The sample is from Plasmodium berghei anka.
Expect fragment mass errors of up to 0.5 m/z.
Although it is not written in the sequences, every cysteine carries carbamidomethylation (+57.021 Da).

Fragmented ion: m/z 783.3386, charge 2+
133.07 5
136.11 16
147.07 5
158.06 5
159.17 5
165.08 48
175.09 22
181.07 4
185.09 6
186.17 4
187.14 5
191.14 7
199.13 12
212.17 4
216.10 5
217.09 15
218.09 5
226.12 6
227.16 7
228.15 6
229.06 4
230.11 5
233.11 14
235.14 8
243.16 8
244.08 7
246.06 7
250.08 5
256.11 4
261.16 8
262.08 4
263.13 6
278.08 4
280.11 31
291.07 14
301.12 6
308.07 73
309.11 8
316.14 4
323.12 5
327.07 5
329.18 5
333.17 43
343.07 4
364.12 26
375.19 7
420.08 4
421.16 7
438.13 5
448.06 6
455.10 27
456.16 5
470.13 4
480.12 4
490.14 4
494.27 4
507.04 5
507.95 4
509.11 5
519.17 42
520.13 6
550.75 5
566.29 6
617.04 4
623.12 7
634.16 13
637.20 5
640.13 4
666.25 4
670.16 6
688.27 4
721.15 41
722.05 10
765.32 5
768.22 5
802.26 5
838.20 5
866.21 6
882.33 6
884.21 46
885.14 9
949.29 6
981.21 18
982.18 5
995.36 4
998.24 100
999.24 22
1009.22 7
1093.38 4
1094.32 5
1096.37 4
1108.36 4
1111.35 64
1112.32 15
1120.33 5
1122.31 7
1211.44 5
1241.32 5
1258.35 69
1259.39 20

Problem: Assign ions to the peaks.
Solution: y1 (175.09), y2 (246.06), y3 (333.17), y4 (448.06), y5 (519.17), y6 (634.16), y7 (721.15), y8 (884.21), y9 (998.24), y10 (1111.35), y11 (1258.35), b2 (308.07), b3 (455.10), y1-NH3 (158.06), y3-NH3 (316.14), y8-H2O (866.21), y9-NH3 (981.21), y10-H2O (1093.38), y10-NH3 (1094.32), a2 (280.11), Y immonium (136.11), b3 M+1 (456.16), y5 M+1 (520.13), y7 M+1 (722.05), y8 M+1 (885.14), y9-NH3 M+1 (982.18), y9 M+1 (999.24), y10 M+1 (1112.32), y11 M+1 (1259.39)

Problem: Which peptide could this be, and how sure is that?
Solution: FCFINYSDADSAR [very strong, 99%]

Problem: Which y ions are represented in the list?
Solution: y1, y2, y3, y4, y5, y6, y7, y8, y9, y10 and y11.

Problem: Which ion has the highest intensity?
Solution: You are looking at y9 at m/z 998.24, which corresponds to the last 9 residues (NYSDADSAR), charge 1+.

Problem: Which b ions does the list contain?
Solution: b2 and b3.